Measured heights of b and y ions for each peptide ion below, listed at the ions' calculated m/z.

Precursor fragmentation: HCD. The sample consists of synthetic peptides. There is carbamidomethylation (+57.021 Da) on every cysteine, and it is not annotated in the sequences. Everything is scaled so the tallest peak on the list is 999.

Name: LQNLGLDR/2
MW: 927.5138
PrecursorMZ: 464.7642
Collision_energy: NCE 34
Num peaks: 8
175.1190 999 y1
242.1499 288 b2
290.1459 115 y2
356.1928 83 b3
403.2299 46 y3
460.2514 300 y4
573.3355 127 y5
687.3784 389 y6

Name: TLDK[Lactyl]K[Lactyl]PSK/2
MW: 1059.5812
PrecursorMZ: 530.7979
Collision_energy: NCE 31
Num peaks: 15
147.1128 146 y1
215.1390 258 b2
234.1448 29 y2
330.1660 40 b3
331.1976 250 y3
366.2185 14 y5^2+
423.7320 26 y6^2+
480.2740 29 y7^2+
531.3137 999 y4
730.3981 10 b5
731.4298 94 y5
827.4509 11 b6
846.4567 569 y6
914.4829 2 b7
959.5408 42 y7

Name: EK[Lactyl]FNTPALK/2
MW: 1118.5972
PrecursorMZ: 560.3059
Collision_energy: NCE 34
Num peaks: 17
147.1128 190 y1
260.1969 211 y2
322.1923 3 y6^2+
330.1660 188 b2
331.2340 63 y3
395.1925 7 b6^2+
395.7265 7 y7^2+
428.2867 819 y4
477.2344 35 b3
495.7846 31 y8^2+
529.3344 261 y5
591.2773 6 b4
643.3774 411 y6
692.3250 21 b5
790.4457 999 y7
860.4149 5 b7
990.5618 27 y8

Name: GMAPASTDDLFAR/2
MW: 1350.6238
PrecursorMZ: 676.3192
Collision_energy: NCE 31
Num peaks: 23
175.1190 383 y1
189.0692 999 b2
246.1561 97 y2
260.1064 280 b3
368.6848 40 y6^2+
393.2245 91 y3
419.2087 4 y7^2+
428.1962 31 b5
462.7247 20 y8^2+
506.3085 284 y4
515.2283 14 b6
546.7697 904 y10^2+
582.2882 291 y11^2+
616.2759 30 b7
621.3355 291 y5
736.3624 375 y6
837.4101 273 y7
924.4421 921 y8
959.4139 16 b10
995.4792 572 y9
1092.5320 688 y10
1163.5691 97 y11
1177.5194 8 b12

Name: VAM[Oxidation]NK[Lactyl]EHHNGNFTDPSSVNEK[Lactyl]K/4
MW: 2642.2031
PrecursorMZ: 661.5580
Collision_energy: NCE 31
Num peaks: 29
147.1128 146 y1
171.1128 241 b2
295.6609 103 y4^2+
347.2289 266 y2
402.8488 24 b10^3+
440.8632 19 b11^3+
476.2715 166 y3
480.7535 468 y8^2+
489.8860 16 b12^3+
518.2375 64 b8^2+
538.2669 46 y9^2+
561.9108 62 b14^3+
575.2589 85 b9^2+
590.3144 807 y4
603.7697 36 b10^2+
623.2725 60 b16^3+
652.2831 68 b17^3+
689.3828 308 y5
734.3253 219 b12^2+
776.4149 209 y6
784.8492 54 b13^2+
842.3626 999 b14^2+
863.4469 241 y7
898.4088 57 b7
934.4050 79 b16^2+
960.4996 196 y8
977.9210 48 b17^2+
1035.4677 41 b8
1075.5266 69 y9

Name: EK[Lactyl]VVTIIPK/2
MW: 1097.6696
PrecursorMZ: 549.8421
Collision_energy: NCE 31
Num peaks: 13
147.1128 173 y1
244.1656 999 y2
330.1660 254 b2
357.2496 145 y3
429.2344 81 b3
470.3337 44 y4
485.3208 12 y8^2+
571.3813 251 y5
629.3505 36 b5
670.4498 225 y6
742.4345 28 b6
769.5182 252 y7
855.5186 6 b7

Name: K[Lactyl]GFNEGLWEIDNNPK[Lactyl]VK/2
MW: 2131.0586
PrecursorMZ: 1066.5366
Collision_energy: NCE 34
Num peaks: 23
147.1128 62 y1
246.1812 70 y2
258.1448 341 b2
405.2133 516 b3
446.2973 62 y3
519.2562 191 b4
543.3501 999 y4
648.2988 187 b5
657.3930 160 y5
705.3203 47 b6
771.4359 215 y6
818.4043 61 b7
886.4629 424 y7
999.5469 297 y8
1004.4836 34 b8
1128.5895 378 y9
1133.5262 41 b9
1246.6102 32 b10
1314.6688 494 y10
1427.7529 57 y11
1484.7744 241 y12
1613.8170 62 y13
1727.8599 41 y14

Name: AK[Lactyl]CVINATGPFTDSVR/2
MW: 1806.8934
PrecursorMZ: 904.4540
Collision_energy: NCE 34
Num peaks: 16
175.1190 345 y1
272.1605 742 b2
274.1874 44 y2
361.2194 330 y3
476.2463 75 y4
577.2940 79 y5
724.3624 27 y6
821.4152 272 y7
868.9354 56 y15^2+
878.4366 629 y8
979.4843 741 y9
987.4928 24 b9
1050.5215 428 y10
1164.5643 999 y11
1277.6484 796 y12
1376.7168 305 y13

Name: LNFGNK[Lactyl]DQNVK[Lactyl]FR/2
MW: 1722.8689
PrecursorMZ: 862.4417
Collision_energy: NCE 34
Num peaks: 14
175.1190 572 y1
228.1343 689 b2
322.1874 532 y2
375.2027 46 b3
431.2087 54 b7^2+
522.3035 790 y3
621.3719 233 y4
735.4148 470 y5
863.4734 538 y6
978.5003 999 y7
1178.6165 390 y8
1292.6593 238 y9
1349.6808 758 y10
1496.7493 214 y11

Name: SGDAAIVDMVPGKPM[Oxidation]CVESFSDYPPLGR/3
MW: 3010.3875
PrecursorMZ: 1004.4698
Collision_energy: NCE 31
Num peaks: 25
145.0608 39 b2
175.1190 105 y1
232.1404 85 y2
260.0877 444 b3
270.1686 5 y5^2+
331.1248 181 b4
402.1619 999 b5
442.2773 128 y4
515.2460 641 b6
526.2640 20 y9^2+
539.3300 450 y5
634.3013 19 y11^2+
683.8355 18 y12^2+
702.3933 523 y6
729.3414 197 b8
763.8508 8 y13^2+
817.4203 100 y7
860.3818 166 b9
959.4503 219 b10
978.4531 40 y17^2+
1026.9795 12 y18^2+
1051.5208 55 y9
1054.4785 15 b20^2+
1138.5527 122 y10
1267.5953 71 y11

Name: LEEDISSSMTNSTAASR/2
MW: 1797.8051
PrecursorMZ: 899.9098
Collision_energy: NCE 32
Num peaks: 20
175.1190 659 y1
243.1339 835 b2
262.1510 166 y2
333.1881 145 y3
372.1765 343 b3
404.2252 171 y4
487.2035 893 b4
513.2377 227 y10^2+
556.7537 83 y11^2+
592.3049 55 y6
706.3478 55 y7
807.3955 295 y8
861.3836 59 b8
938.4360 260 y9
1025.4680 557 y10
1093.4718 106 b10
1112.5001 87 y11
1199.5321 999 y12
1427.6431 137 y14
1556.6857 99 y15

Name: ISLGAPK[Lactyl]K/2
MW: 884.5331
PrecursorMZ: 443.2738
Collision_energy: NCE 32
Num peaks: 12
147.1128 197 y1
201.1234 67 b2
286.6738 1 y5^2+
314.2074 96 b3
347.2289 37 y2
371.2289 36 b4
442.2660 101 b5
444.2816 999 y3
515.3188 13 y4
685.4243 260 y6
739.4349 8 b7
772.4564 2 y7